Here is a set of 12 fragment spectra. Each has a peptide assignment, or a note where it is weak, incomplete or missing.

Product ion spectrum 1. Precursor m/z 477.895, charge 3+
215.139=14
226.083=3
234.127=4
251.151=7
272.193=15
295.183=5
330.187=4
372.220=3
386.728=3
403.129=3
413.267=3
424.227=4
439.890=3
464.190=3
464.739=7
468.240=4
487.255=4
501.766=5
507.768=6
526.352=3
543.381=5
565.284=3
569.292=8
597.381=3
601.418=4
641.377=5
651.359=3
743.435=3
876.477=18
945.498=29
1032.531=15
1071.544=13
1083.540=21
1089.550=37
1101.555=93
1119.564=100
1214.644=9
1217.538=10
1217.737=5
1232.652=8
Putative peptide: TLSSS[+79.9663]SMDLSR[+6.0201]R[+6.0201] (prob. 35%); or TLSS[+79.9663]SSMDLSR[+6.0201]R[+6.0201] (prob. 25%); or TLS[+79.9663]SSSMDLSR[+6.0201]R[+6.0201] (prob. 20%)
Same sequence; the site is what is uncertain.
Peak identities for the leading candidate:
215.139=14 [b2]
226.083=3 [none]
234.127=4 [none]
251.151=7 [none]
272.193=15 [y4++]
295.183=5 [none]
330.187=4 [none]
372.220=3 [none]
386.728=3 [none]
403.129=3 [none]
413.267=3 [y3-NH3]
424.227=4 [none]
439.890=3 [none]
464.190=3 [none]
464.739=7 [none]
468.240=4 [none]
487.255=4 [none]
501.766=5 [none]
507.768=6 [none]
526.352=3 [y4-NH3]
543.381=5 [y4]
565.284=3 [none]
569.292=8 [none]
597.381=3 [none]
601.418=4 [none]
641.377=5 [y5-NH3]
651.359=3 [none]
743.435=3 [none]
876.477=18 [y7]
945.498=29 [y8-H3PO4]
1032.531=15 [y9-H3PO4]
1071.544=13 [none]
1083.540=21 [none]
1089.550=37 [none]
1101.555=93 [none]
1119.564=100 [y10-H3PO4]
1214.644=9 [none]
1217.538=10 [y10]
1217.737=5 [none]
1232.652=8 [y11-H3PO4]

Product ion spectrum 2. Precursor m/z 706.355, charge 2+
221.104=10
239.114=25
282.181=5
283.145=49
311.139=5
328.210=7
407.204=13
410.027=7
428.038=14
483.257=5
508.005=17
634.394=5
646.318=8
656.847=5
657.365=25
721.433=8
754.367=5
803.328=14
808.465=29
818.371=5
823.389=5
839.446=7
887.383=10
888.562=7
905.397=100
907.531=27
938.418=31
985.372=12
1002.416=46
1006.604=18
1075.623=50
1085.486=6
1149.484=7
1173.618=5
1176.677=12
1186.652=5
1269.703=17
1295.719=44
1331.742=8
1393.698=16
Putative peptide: HTS[+79.9663]VVSSGPSVLR[+6.0201] (prob. 99%)
Modified residues: phosphorylation on S3 and a heavy SILAC label on R13 | Elemental formula: C50[13C]6H97N18O22P | Matched intensity: 32% | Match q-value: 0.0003
Peak identities:
221.104=10 [b2-H2O]
239.114=25 [b2]
282.181=5 [none]
283.145=49 [none]
311.139=5 [none]
328.210=7 [none]
407.204=13 [b4-H3PO4]
410.027=7 [none]
428.038=14 [none]
483.257=5 [none]
508.005=17 [none]
634.394=5 [y6]
646.318=8 [none]
656.847=5 [none]
657.365=25 [parent-H3PO4++]
721.433=8 [y7]
754.367=5 [none]
803.328=14 [none]
808.465=29 [y8]
818.371=5 [none]
823.389=5 [none]
839.446=7 [none]
887.383=10 [none]
888.562=7 [none]
905.397=100 [none]
907.531=27 [y9]
938.418=31 [none]
985.372=12 [none]
1002.416=46 [none]
1006.604=18 [y10]
1075.623=50 [y11-H3PO4]
1085.486=6 [none]
1149.484=7 [none]
1173.618=5 [none]
1176.677=12 [y12-H3PO4]
1186.652=5 [none]
1269.703=17 [none]
1295.719=44 [none]
1331.742=8 [none]
1393.698=16 [none]

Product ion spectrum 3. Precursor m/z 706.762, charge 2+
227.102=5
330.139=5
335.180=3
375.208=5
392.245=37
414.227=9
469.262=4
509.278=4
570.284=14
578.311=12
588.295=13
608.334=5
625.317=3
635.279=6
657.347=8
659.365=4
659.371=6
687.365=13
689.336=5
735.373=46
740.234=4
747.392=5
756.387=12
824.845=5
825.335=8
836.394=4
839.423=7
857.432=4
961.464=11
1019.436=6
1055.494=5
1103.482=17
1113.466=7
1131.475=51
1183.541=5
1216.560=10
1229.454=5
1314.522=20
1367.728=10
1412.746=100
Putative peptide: LT[+79.9663]S[+79.9663]DEEGEPSGK[+4.0251] (prob. 90%)
Modified residues: phosphorylation on T2, phosphorylation on S3 and a SILAC label on K12 | Elemental formula: C50H79[2H]4N13O30P2 | Matched intensity: 12% | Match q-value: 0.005
Peak identities:
227.102=5 [none]
330.139=5 [none]
335.180=3 [none]
375.208=5 [y4-NH3]
392.245=37 [y4]
414.227=9 [none]
469.262=4 [none]
509.278=4 [none]
570.284=14 [none]
578.311=12 [y6]
588.295=13 [none]
608.334=5 [none]
625.317=3 [none]
635.279=6 [none]
657.347=8 [none]
659.365=4 [none]
659.371=6 [none]
687.365=13 [none]
689.336=5 [y7-H2O]
735.373=46 [none]
740.234=4 [none]
747.392=5 [none]
756.387=12 [none]
824.845=5 [none]
825.335=8 [none]
836.394=4 [y8]
839.423=7 [none]
857.432=4 [none]
961.464=11 [none]
1019.436=6 [none]
1055.494=5 [none]
1103.482=17 [none]
1113.466=7 [none]
1131.475=51 [none]
1183.541=5 [none]
1216.560=10 [none]
1229.454=5 [none]
1314.522=20 [none]
1367.728=10 [none]
1412.746=100 [none]

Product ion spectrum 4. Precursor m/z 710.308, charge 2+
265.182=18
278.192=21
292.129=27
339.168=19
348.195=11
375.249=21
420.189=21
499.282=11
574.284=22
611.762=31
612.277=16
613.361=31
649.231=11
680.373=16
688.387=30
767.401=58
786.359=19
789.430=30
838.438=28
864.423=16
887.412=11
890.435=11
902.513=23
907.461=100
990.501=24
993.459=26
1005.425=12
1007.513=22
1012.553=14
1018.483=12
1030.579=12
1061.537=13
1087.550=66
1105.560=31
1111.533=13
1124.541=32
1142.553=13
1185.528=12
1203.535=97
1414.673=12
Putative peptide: DTPTS[+79.9663]AGPNSFNK[+4.0251] (prob. 98%)
Modified residues: phosphorylation on S5 and a SILAC label on K13 | Elemental formula: C56H83[2H]4N16O25P | Matched intensity: 35% | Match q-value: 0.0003
Peak identities:
265.182=18 [y2]
278.192=21 [none]
292.129=27 [none]
339.168=19 [none]
348.195=11 [none]
375.249=21 [none]
420.189=21 [none]
499.282=11 [y4]
574.284=22 [none]
611.762=31 [none]
612.277=16 [none]
613.361=31 [none]
649.231=11 [none]
680.373=16 [none]
688.387=30 [none]
767.401=58 [y7]
786.359=19 [none]
789.430=30 [none]
838.438=28 [y8]
864.423=16 [none]
887.412=11 [none]
890.435=11 [none]
902.513=23 [none]
907.461=100 [y9-H3PO4]
990.501=24 [none]
993.459=26 [none]
1005.425=12 [none]
1007.513=22 [none]
1012.553=14 [none]
1018.483=12 [none]
1030.579=12 [none]
1061.537=13 [none]
1087.550=66 [none]
1105.560=31 [y11-H3PO4]
1111.533=13 [none]
1124.541=32 [none]
1142.553=13 [none]
1185.528=12 [y11-H2O]
1203.535=97 [y11]
1414.673=12 [none]

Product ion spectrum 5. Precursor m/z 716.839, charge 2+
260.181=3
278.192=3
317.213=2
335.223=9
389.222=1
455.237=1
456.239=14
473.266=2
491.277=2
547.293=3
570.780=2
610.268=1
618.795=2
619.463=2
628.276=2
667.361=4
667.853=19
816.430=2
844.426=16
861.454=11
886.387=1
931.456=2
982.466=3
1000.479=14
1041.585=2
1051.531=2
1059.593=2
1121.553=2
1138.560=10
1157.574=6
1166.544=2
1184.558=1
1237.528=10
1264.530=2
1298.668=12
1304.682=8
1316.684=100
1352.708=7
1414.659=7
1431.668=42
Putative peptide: R[+6.0201]PESAPAESS[+79.9663]PSK[+4.0251] (prob. 98%)
Modified residues: a heavy SILAC label on R1, phosphorylation on S10 and a SILAC label on K13 | Elemental formula: C49[13C]6H88[2H]4N17O25P | Matched intensity: 23% | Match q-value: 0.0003
Peak identities:
260.181=3 [b2]
278.192=3 [none]
317.213=2 [y3-H2O]
335.223=9 [y3]
389.222=1 [b3]
455.237=1 [none]
456.239=14 [none]
473.266=2 [none]
491.277=2 [y5-H3PO4]
547.293=3 [b5]
570.780=2 [none]
610.268=1 [none]
618.795=2 [none]
619.463=2 [none]
628.276=2 [none]
667.361=4 [none]
667.853=19 [parent-H3PO4++]
816.430=2 [a8]
844.426=16 [b8]
861.454=11 [none]
886.387=1 [y8]
931.456=2 [b9]
982.466=3 [none]
1000.479=14 [b10-H3PO4]
1041.585=2 [none]
1051.531=2 [none]
1059.593=2 [none]
1121.553=2 [none]
1138.560=10 [none]
1157.574=6 [none]
1166.544=2 [none]
1184.558=1 [b12-H3PO4]
1237.528=10 [none]
1264.530=2 [b12-H2O]
1298.668=12 [none]
1304.682=8 [none]
1316.684=100 [none]
1352.708=7 [none]
1414.659=7 [none]
1431.668=42 [none]

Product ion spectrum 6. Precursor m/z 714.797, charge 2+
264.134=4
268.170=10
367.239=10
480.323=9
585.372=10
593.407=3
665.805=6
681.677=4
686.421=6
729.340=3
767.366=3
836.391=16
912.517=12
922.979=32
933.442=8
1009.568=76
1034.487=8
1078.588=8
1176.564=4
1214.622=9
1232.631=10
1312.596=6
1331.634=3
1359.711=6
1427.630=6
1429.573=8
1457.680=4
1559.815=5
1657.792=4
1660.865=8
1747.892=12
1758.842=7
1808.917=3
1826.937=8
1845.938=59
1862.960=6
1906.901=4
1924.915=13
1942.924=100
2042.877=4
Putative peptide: DGGS[+79.9663]GNST[+79.9663]IIVSR[+6.0201] (prob. 35%); or DGGS[+79.9663]GNS[+79.9663]TIIVSR[+6.0201] (prob. 30%); or DGGSGNS[+79.9663]T[+79.9663]IIVSR[+6.0201] (prob. 25%)
Same sequence; the site is what is uncertain.
Peak identities for the leading candidate:
264.134=4 [none]
268.170=10 [y2]
367.239=10 [y3]
480.323=9 [y4]
585.372=10 [none]
593.407=3 [y5]
665.805=6 [parent-H3PO4++]
681.677=4 [none]
686.421=6 [none]
729.340=3 [none]
767.366=3 [none]
836.391=16 [none]
912.517=12 [none]
922.979=32 [none]
933.442=8 [none]
1009.568=76 [none]
1034.487=8 [none]
1078.588=8 [none]
1176.564=4 [none]
1214.622=9 [none]
1232.631=10 [none]
1312.596=6 [none]
1331.634=3 [none]
1359.711=6 [none]
1427.630=6 [none]
1429.573=8 [none]
1457.680=4 [none]
1559.815=5 [none]
1657.792=4 [none]
1660.865=8 [none]
1747.892=12 [none]
1758.842=7 [none]
1808.917=3 [none]
1826.937=8 [none]
1845.938=59 [none]
1862.960=6 [none]
1906.901=4 [none]
1924.915=13 [none]
1942.924=100 [none]
2042.877=4 [none]

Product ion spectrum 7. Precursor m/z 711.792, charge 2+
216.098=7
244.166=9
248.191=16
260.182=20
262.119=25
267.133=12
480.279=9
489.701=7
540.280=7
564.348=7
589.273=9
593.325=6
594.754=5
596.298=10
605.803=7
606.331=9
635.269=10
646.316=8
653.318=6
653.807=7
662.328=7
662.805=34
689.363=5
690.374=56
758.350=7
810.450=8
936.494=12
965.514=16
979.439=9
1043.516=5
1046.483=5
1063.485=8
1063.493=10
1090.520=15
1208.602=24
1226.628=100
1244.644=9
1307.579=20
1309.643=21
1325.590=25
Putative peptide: FNISS[+79.9663]HNQS[+79.9663]PK[+4.0251] (prob. 40%); or FNIS[+79.9663]SHNQS[+79.9663]PK[+4.0251] (prob. 35%); or FNIS[+79.9663]S[+79.9663]HNQSPK[+4.0251] (prob. 10%)
Same sequence; the site is what is uncertain.
Peak identities for the leading candidate:
216.098=7 [none]
244.166=9 [none]
248.191=16 [y2]
260.182=20 [none]
262.119=25 [b2]
267.133=12 [none]
480.279=9 [none]
489.701=7 [none]
540.280=7 [none]
564.348=7 [none]
589.273=9 [y10-H3PO4++]
593.325=6 [none]
594.754=5 [none]
596.298=10 [none]
605.803=7 [none]
606.331=9 [none]
635.269=10 [none]
646.316=8 [none]
653.318=6 [none]
653.807=7 [none]
662.328=7 [none]
662.805=34 [parent-H3PO4++]
689.363=5 [none]
690.374=56 [none]
758.350=7 [none]
810.450=8 [none]
936.494=12 [none]
965.514=16 [none]
979.439=9 [none]
1043.516=5 [none]
1046.483=5 [none]
1063.485=8 [y9-H3PO4]
1063.493=10 [none]
1090.520=15 [none]
1208.602=24 [none]
1226.628=100 [none]
1244.644=9 [none]
1307.579=20 [none]
1309.643=21 [none]
1325.590=25 [none]

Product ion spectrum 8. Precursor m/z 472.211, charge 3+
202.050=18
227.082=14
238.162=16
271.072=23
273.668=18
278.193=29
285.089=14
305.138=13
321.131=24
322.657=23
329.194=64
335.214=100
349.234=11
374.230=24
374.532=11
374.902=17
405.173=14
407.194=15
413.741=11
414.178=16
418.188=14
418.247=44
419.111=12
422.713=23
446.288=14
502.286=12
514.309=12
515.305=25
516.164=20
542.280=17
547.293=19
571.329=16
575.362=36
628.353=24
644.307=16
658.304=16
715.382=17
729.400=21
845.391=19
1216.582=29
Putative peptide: HGS[+79.9663]GPPSSGGGLYR[+6.0201] (prob. 80%); or HGSGPPS[+79.9663]SGGGLYR[+6.0201] (prob. 10%)
Same sequence; the site is what is uncertain.
Peak identities for the leading candidate:
202.050=18 [none]
227.082=14 [none]
238.162=16 [none]
271.072=23 [none]
273.668=18 [none]
278.193=29 [none]
285.089=14 [none]
305.138=13 [none]
321.131=24 [b4-H3PO4]
322.657=23 [none]
329.194=64 [none]
335.214=100 [none]
349.234=11 [none]
374.230=24 [none]
374.532=11 [none]
374.902=17 [none]
405.173=14 [none]
407.194=15 [none]
413.741=11 [none]
414.178=16 [none]
418.188=14 [b5-H3PO4]
418.247=44 [none]
419.111=12 [b4]
422.713=23 [none]
446.288=14 [none]
502.286=12 [none]
514.309=12 [y4]
515.305=25 [none]
516.164=20 [b5]
542.280=17 [none]
547.293=19 [none]
571.329=16 [y5]
575.362=36 [none]
628.353=24 [y6]
644.307=16 [none]
658.304=16 [none]
715.382=17 [y7]
729.400=21 [none]
845.391=19 [none]
1216.582=29 [none]

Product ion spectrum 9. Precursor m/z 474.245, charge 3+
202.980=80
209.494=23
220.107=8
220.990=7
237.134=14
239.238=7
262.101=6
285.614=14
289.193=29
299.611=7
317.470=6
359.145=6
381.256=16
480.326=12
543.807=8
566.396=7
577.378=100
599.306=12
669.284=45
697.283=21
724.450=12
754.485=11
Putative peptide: VHS[+79.9663]VGHFPVSIR[+6.0201] (prob. 90%)
Modified residues: phosphorylation on S3 and a heavy SILAC label on R12 | Elemental formula: C55[13C]6H96N19O18P | Matched intensity: 59% | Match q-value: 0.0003
Peak identities:
202.980=80 [none]
209.494=23 [none]
220.107=8 [none]
220.990=7 [none]
237.134=14 [b2]
239.238=7 [none]
262.101=6 [none]
285.614=14 [none]
289.193=29 [y5++]
299.611=7 [none]
317.470=6 [none]
359.145=6 [none]
381.256=16 [y3]
480.326=12 [y4]
543.807=8 [y10-H3PO4++]
566.396=7 [none]
577.378=100 [y5]
599.306=12 [b6-H3PO4]
669.284=45 [a6]
697.283=21 [b6]
724.450=12 [y6]
754.485=11 [none]

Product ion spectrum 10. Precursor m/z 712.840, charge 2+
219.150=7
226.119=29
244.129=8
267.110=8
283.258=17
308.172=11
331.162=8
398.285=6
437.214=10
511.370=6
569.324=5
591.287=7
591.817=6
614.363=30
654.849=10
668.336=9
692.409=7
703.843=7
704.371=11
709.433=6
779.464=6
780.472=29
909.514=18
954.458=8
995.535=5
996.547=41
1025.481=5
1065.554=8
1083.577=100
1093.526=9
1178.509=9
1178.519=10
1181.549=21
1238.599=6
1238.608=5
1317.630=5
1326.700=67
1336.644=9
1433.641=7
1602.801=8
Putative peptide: GSVSSEAS[+79.9663]ELDK[+4.0251]K[+4.0251] (prob. 98%)
Modified residues: phosphorylation on S8, a SILAC label on K12 and a SILAC label on K13 | Elemental formula: C54H86[2H]8N15O27P | Matched intensity: 52%
Peak identities:
219.150=7 [none]
226.119=29 [b3-H2O]
244.129=8 [b3]
267.110=8 [none]
283.258=17 [y2]
308.172=11 [none]
331.162=8 [b4]
398.285=6 [y3]
437.214=10 [none]
511.370=6 [y4]
569.324=5 [none]
591.287=7 [y10++]
591.817=6 [none]
614.363=30 [none]
654.849=10 [none]
668.336=9 [none]
692.409=7 [none]
703.843=7 [parent-H2O++]
704.371=11 [none]
709.433=6 [y6-H3PO4]
779.464=6 [none]
780.472=29 [y7-H3PO4]
909.514=18 [y8-H3PO4]
954.458=8 [none]
995.535=5 [none]
996.547=41 [y9-H3PO4]
1025.481=5 [none]
1065.554=8 [none]
1083.577=100 [y10-H3PO4]
1093.526=9 [none]
1178.509=9 [none]
1178.519=10 [none]
1181.549=21 [y10]
1238.599=6 [none]
1238.608=5 [none]
1317.630=5 [none]
1326.700=67 [none]
1336.644=9 [none]
1433.641=7 [none]
1602.801=8 [none]

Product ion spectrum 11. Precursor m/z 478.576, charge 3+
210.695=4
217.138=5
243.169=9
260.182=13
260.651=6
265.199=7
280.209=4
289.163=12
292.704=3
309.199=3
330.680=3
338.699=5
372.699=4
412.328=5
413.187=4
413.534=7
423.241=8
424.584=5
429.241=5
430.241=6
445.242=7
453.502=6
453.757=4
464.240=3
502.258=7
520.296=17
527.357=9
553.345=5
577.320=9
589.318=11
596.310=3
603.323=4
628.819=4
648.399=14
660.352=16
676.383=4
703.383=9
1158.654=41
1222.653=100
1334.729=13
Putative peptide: IGR[+6.0201]PM[+15.9949]VAS[+79.9663]PNQR[+6.0201] (prob. 99%)
Modified residues: a heavy SILAC label on R3, oxidation on M5, phosphorylation on S8 and a heavy SILAC label on R12 | Elemental formula: C43[13C]12H97N20O20PS | Matched intensity: 58% | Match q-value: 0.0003
Peak identities:
210.695=4 [none]
217.138=5 [none]
243.169=9 [none]
260.182=13 [int(R[+6.0201]P)]
260.651=6 [y4++]
265.199=7 [none]
280.209=4 [none]
289.163=12 [b5++]
292.704=3 [none]
309.199=3 [y2]
330.680=3 [y6-H3PO4++]
338.699=5 [b6++]
372.699=4 [none]
412.328=5 [none]
413.187=4 [none]
413.534=7 [none]
423.241=8 [y3]
424.584=5 [none]
429.241=5 [none]
430.241=6 [none]
445.242=7 [none]
453.502=6 [none]
453.757=4 [none]
464.240=3 [int(GR[+6.0201]PM[+15.9949])]
502.258=7 [y9-H3PO4++]
520.296=17 [y4]
527.357=9 [none]
553.345=5 [none]
577.320=9 [b5]
589.318=11 [y5-H3PO4]
596.310=3 [none]
603.323=4 [none]
628.819=4 [none]
648.399=14 [a6]
660.352=16 [y6-H3PO4]
676.383=4 [b6]
703.383=9 [none]
1158.654=41 [none]
1222.653=100 [y11-H3PO4]
1334.729=13 [none]

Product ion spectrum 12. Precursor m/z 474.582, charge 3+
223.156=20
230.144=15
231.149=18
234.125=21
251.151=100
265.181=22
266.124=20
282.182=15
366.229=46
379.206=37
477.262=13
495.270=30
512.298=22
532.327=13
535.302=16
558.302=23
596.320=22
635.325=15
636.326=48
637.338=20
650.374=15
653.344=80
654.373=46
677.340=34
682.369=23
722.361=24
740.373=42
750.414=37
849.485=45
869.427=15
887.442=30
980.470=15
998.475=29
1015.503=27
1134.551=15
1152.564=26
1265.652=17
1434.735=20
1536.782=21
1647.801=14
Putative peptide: GVLHQFSGTETNK[+4.0251] (prob. 99%)
Modified residues: a SILAC label on K13 | Elemental formula: C61H92[2H]4N18O21 | Matched intensity: 65% | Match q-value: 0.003
Peak identities:
223.156=20 [int(LH-CO)]
230.144=15 [none]
231.149=18 [none]
234.125=21 [none]
251.151=100 [int(LH)]
265.181=22 [y2]
266.124=20 [int(HQ)]
282.182=15 [none]
366.229=46 [y3]
379.206=37 [int(LHQ)]
477.262=13 [y4-H2O]
495.270=30 [y4]
512.298=22 [none]
532.327=13 [none]
535.302=16 [b5]
558.302=23 [none]
596.320=22 [y5]
635.325=15 [y6-H2O]
636.326=48 [none]
637.338=20 [none]
650.374=15 [none]
653.344=80 [y6]
654.373=46 [a6]
677.340=34 [none]
682.369=23 [b6]
722.361=24 [y7-H2O]
740.373=42 [y7]
750.414=37 [none]
849.485=45 [none]
869.427=15 [y8-H2O]
887.442=30 [y8]
980.470=15 [none]
998.475=29 [y9-NH3]
1015.503=27 [y9]
1134.551=15 [y10-H2O]
1152.564=26 [y10]
1265.652=17 [y11]
1434.735=20 [none]
1536.782=21 [none]
1647.801=14 [none]

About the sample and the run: Sample from Homo sapiens. Proteins were digested with trypsin. Instrument: Q Exactive HF-X. Multiply charged fragments may be listed at their singly charged m/z, since the data were charge-deconvoluted.